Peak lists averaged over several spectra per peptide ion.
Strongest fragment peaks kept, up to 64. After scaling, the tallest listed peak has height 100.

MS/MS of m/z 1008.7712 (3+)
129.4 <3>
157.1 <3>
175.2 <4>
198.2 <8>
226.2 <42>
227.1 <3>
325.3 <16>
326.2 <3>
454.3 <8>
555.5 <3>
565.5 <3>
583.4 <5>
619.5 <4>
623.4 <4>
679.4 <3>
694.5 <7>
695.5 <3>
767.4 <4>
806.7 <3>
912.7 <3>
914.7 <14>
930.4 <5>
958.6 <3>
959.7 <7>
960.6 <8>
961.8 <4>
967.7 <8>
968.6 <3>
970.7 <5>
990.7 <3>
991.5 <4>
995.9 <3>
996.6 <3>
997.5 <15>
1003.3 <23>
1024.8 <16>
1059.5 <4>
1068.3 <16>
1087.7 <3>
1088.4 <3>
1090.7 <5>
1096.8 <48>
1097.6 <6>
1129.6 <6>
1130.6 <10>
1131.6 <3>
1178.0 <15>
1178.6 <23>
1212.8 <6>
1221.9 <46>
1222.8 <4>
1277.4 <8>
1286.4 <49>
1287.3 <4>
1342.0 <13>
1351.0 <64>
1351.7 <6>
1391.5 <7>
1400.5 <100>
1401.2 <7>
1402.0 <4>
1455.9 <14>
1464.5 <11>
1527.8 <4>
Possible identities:
#1 PQVEESYGSGYGSRPQGGEEYGSGGGGYGR 99%
Modified residues: none | Elemental formula: C127H182N38O49 | Calculated monoisotopic mass: 3023.2918 Da | Bonds covered: 16 of 29
Labelled peaks:
157.1 → y1-H2O
175.2 → y1
198.2 → a2 or y3²⁺
226.2 → b2
325.3 → b3
454.3 → b4
565.5 → b5-H2O
583.4 → b5
767.4 → y9
914.7 → y19²⁺
930.4 → y10
995.9 → y20²⁺
1003.3 → parent-H2O³⁺
1024.8 → y21²⁺
1059.5 → y11
1068.3 → y22²⁺
1096.8 → y23²⁺
1129.6 → b21²⁺
1178.0 → y24²⁺
1221.9 → y25²⁺
1286.4 → y26²⁺
1351.0 → y27²⁺
1400.5 → y28²⁺
1464.5 → y29²⁺
1527.8 → y16

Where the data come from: This sample is of Zea mays origin. Frag. method: HCD. Fragment m/z values are accurate only to about 0.5.